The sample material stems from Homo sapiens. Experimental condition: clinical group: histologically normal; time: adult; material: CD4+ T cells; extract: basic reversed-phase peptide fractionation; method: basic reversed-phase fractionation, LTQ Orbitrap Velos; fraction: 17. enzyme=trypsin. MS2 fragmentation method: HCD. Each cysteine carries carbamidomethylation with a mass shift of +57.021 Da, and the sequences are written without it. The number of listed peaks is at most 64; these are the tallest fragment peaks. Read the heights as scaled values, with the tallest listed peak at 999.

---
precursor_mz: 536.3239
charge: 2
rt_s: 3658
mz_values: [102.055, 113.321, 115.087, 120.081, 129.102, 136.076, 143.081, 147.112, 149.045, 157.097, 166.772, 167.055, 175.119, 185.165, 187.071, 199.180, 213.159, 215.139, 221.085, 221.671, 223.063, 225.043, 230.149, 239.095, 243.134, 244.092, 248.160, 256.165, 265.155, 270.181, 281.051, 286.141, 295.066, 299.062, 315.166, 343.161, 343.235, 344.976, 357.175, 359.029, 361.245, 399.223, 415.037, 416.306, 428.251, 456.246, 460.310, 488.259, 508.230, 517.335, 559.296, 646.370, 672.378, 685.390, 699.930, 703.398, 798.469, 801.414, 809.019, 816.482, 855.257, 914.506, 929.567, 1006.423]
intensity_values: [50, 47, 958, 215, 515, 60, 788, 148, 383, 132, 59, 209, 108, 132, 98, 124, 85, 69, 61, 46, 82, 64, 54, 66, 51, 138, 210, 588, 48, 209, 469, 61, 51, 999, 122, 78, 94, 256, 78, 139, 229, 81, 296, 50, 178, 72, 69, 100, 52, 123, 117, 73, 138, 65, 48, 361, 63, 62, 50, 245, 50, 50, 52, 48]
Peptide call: (+43.01)-VLIGEGVLTK
Match probability: 50%
Other candidates: (+43.01)-VLLGEGVLTK (confidence 50%)
What each peak is under the best match:
y1	147.112
y2	248.160
y3	361.245
y4	460.310
y5	517.335
y6	646.370
y7	703.398
y8	816.482
y9	929.567
b1	143.081
b2	256.165
y1-H2O	129.102
y2-H2O	230.149
y3-H2O	343.235
y7-H2O	685.390
y8-H2O	798.469
a1	115.087
internal-GEG	244.092
internal-GVL	270.181
internal-EGV	286.141
internal-GEGV	343.161
internal-IGEG	357.175
internal-EGVL	399.223
immonium E	102.055